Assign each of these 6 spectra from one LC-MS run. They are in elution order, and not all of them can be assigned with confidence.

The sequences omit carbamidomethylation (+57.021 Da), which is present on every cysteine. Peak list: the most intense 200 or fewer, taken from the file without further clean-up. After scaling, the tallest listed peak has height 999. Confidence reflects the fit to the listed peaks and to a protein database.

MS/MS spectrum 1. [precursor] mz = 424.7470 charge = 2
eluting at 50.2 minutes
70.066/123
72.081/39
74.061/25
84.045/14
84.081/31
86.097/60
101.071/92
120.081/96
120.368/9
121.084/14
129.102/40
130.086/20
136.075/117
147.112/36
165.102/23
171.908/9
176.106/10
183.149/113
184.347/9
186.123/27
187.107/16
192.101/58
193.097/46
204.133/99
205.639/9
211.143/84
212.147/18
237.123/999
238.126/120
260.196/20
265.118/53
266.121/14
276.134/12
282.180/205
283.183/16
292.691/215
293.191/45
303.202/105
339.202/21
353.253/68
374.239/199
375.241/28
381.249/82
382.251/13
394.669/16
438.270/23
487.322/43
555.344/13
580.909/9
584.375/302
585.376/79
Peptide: TYPIAVGK
Assignment confidence: 99%
Chemical formula: C40H65N9O11 | Intensity explained: 86% | Stretches of unproven order: T1-Y2
Fragment matches:
70.066 P immonium
72.081 V immonium
74.061 a1
84.081 K-NH3 immonium
86.097 L/I immonium
129.102 y1-H2O
130.086 y1-NH3
136.075 Y immonium
147.112 y1
183.149 internal PI-CO
186.123 y2-H2O
187.107 y2-NH3
204.133 y2
211.143 internal PI
212.147 internal PI iso1
237.123 a2
238.126 a2 iso1
265.118 b2
266.121 b2 iso1
282.180 internal PIA
283.183 internal PIA iso1
292.691 y6^2
293.191 y6^2 iso1
303.202 y3
374.239 y4
375.241 y4 iso1
381.249 internal PIAV
382.251 internal PIAV iso1
438.270 internal PIAVG
487.322 y5
584.375 y6
585.376 y6 iso1

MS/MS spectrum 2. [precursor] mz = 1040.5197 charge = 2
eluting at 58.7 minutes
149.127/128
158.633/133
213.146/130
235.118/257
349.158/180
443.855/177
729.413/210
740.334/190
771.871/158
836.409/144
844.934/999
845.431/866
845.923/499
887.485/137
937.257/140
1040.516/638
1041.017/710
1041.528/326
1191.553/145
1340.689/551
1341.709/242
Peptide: YIDPHNPDQLASPEKLDK
Assignment confidence: 60%
Competing matches: another sequence or form 40%
Fragment matches:
235.118 internal PH
349.158 internal PHN
729.413 y6
740.334 b6
836.409 y15-NH3^2
844.934 y15^2
845.431 y15^2 iso1
887.485 y8
1040.516 precursor^2
1041.017 precursor^2 iso1
1340.689 y12

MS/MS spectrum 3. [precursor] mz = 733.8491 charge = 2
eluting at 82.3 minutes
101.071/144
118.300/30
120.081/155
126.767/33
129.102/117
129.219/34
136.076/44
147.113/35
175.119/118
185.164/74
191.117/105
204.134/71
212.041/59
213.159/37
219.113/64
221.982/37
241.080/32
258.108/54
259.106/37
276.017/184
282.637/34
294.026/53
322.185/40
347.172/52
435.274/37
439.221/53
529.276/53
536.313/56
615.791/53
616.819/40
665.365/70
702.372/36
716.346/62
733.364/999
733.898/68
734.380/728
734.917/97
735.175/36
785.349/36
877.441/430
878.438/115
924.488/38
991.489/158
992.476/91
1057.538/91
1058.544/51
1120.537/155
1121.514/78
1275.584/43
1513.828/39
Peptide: AFQENPDETIFR
Assignment confidence: 99%
Chemical formula: C65H95N17O22 | Intensity explained: 35% | Stretches of unproven order: A1-F2, P6-D7
Fragment matches:
101.071 Q immonium
120.081 F immonium
175.119 y1
191.117 a2
219.113 b2
258.108 internal QE
322.185 y2
347.172 b3
435.274 y3
439.221 y7^2
536.313 y4
615.791 y10-H2O^2
665.365 y5
877.441 y7
878.438 y7 iso1
991.489 y8
1120.537 y9

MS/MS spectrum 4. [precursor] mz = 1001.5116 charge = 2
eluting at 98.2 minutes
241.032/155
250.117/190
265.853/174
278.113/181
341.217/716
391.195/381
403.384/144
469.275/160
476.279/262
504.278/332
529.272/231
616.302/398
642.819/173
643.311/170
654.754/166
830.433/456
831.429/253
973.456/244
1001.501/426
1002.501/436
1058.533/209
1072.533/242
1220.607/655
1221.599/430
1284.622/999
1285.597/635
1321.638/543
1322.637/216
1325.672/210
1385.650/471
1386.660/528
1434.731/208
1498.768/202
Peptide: LLNYITPDVVHVM[+15.9949]MQGR
Assignment confidence: 55%
Competing matches: LLNYITPDVVHVMM[+15.9949]QGR 35%
Fragment matches (first sequence):
341.217 b3
391.195 internal LNY
504.278 b4
642.819 y11^2
973.456 y8
1072.533 y9
1220.607 y11-CH4SO
1284.622 y11
1385.650 y12
1386.660 y12 iso1
1498.768 y13

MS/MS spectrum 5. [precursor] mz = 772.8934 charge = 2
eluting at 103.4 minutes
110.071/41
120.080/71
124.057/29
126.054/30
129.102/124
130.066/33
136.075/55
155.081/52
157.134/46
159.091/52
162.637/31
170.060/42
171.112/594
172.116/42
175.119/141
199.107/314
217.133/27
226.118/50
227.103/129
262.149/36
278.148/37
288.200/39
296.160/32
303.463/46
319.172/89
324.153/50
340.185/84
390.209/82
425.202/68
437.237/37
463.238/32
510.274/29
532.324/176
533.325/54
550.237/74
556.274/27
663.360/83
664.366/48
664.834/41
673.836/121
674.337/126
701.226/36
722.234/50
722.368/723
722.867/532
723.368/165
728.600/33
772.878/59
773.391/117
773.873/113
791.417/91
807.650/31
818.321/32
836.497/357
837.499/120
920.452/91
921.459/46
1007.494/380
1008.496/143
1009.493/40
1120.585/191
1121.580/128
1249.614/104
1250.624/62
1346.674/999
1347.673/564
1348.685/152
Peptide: TPPELSEQMPFIR
Assignment confidence: 99%
Chemical formula: C69H109N17O21S | Intensity explained: 77% | Stretches of unproven order: P10-F11
Fragment matches:
120.080 F immonium
171.112 a2
172.116 a2 iso1
175.119 y1
199.107 b2
227.103 internal PE
278.148 b3-H2O
288.200 y2
296.160 b3
324.153 internal PPE
340.185 internal PEL
425.202 b4
437.237 internal PPEL
532.324 y4
533.325 y4 iso1
663.360 y5
664.366 y5 iso1
664.834 y11-H2O^2
673.836 y11^2
674.337 y11^2 iso1
722.368 y12^2
722.867 y12^2 iso1
723.368 y12^2 iso2
791.417 y6
920.452 y7
921.459 y7 iso1
1007.494 y8
1008.496 y8 iso1
1009.493 y8 iso2
1120.585 y9
1121.580 y9 iso1
1249.614 y10
1250.624 y10 iso1
1346.674 y11
1347.673 y11 iso1
1348.685 y11 iso2

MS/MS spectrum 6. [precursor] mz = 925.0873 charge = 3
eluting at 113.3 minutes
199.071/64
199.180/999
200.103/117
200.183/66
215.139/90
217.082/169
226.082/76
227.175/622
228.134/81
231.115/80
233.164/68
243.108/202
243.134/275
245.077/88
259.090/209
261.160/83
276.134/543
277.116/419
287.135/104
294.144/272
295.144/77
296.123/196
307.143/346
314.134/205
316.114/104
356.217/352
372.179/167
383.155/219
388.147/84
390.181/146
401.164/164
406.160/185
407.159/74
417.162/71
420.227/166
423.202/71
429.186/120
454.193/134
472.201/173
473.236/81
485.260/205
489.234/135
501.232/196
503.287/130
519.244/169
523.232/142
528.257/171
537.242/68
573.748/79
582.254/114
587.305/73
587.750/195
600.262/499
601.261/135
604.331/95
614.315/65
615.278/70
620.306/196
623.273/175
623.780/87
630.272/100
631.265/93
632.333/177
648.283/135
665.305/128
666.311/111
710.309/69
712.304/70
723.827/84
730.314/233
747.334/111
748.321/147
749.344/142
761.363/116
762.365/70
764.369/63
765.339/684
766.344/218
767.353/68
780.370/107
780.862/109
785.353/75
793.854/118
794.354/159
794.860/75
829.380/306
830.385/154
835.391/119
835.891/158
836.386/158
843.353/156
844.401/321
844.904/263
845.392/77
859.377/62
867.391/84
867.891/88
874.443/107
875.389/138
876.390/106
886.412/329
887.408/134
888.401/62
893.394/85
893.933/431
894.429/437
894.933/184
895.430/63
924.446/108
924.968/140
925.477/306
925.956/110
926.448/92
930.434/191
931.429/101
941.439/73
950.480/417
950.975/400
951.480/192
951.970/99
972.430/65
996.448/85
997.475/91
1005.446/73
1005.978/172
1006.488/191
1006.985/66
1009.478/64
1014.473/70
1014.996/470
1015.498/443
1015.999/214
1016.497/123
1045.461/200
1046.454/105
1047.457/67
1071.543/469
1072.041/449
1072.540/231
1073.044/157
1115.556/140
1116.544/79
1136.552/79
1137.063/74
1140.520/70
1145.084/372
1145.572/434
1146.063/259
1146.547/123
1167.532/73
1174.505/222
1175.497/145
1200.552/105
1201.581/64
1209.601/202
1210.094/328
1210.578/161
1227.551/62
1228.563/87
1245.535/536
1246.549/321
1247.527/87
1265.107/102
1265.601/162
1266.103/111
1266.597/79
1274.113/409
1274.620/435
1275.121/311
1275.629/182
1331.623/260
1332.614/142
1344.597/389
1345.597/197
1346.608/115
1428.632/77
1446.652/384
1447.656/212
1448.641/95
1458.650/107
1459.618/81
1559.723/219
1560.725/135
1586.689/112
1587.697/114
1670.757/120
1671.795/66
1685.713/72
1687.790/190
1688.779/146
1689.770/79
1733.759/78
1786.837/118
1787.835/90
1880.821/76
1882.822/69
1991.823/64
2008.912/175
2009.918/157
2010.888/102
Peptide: YQHVSDVTDEAVNQFFQPSESAQF
Assignment confidence: 99%
Chemical formula: C123H173N31O43 | Intensity explained: 29% | Stretches of unproven order: Y1-H3, P18-A22, Q23-F24
Fragment matches:
276.134 y2-H2O
277.116 y2-NH3
287.135 internal SAQ
294.144 y2
296.123 internal PSE-H2O
314.134 internal PSE
316.114 internal DEA
401.164 internal PSES
417.162 internal TDEA
423.202 internal QFF
429.186 b3
472.201 internal PSESA
523.232 b9^2
528.257 b4
537.242 internal NQFF
587.750 b10^2
600.262 internal PSESAQ
601.261 internal PSESAQ iso1
615.278 b5
623.273 b11^2
623.780 b11^2 iso1
712.304 b6-H2O
730.314 b6
747.334 y7-H2O
748.321 y7-NH3
765.339 y7
766.344 y7 iso1
767.353 y7 iso2
785.353 b14-NH3^2
793.854 b14^2
794.354 b14^2 iso1
794.860 b14^2 iso2
829.380 b7
830.385 b7 iso1
867.391 b15^2
867.891 b15^2 iso1
875.389 y8-H2O
876.390 y8-H2O iso1
893.394 y8
930.434 b8
931.429 b8 iso1
996.448 b17-NH3^2
1045.461 b9
1174.505 b10
1245.535 b11
1246.549 b11 iso1
1344.597 b12
1345.597 b12 iso1
1346.608 b12 iso2
1458.650 b13
1586.689 b14
1587.697 b14 iso1
1733.759 b15
1880.821 b16
2008.912 b17
2009.918 b17 iso1
Probable co-eluting peptide: LLEEFLELVQIDSETKHEAEICK [z=3] - b2 227.175, y2 307.143, b3 356.217, y3 420.227, b4 485.260, y5 620.306, y6 749.344, y7 886.412, y9 1115.556, y11 1331.623, y12 1446.652, y14 1687.790

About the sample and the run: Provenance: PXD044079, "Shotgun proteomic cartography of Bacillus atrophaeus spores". Species: Bacillus atrophaeus ATCC 9372. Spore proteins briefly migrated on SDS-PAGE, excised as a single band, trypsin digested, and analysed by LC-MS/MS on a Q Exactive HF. Sample details: strain: ATCC 9372; material: spores; extract: SDS-PAGE single band, trypsin digest. The digesting enzyme was trypsin. Instrument of acquisition: Q Exactive HF.